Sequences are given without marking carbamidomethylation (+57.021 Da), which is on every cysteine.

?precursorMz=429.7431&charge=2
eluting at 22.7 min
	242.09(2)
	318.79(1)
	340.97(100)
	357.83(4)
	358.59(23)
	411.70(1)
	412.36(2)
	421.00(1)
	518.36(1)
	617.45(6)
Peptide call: LQVQQSR (highly likely, 85%); else something unlisted (less likely, 15%)
Share of listed intensity explained: 75%; From protein: Chorion peroxidase (Pxt, A0A8X6NP66); Neutral mass: 857.472 Da; Stretches of unproven order: L1-Q2, Q4-R7
Ions assigned: 617.45: y5, 340.97: b3

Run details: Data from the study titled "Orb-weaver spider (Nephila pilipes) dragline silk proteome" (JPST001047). The sample material stems from Nephila pilipes. Recorded for this sample: material: dragline silk. Proteins were cut into peptides with trypsin. The instrument in this experiment was LTQ Orbitrap. MS2 resolution: low (0.5 m/z tolerance).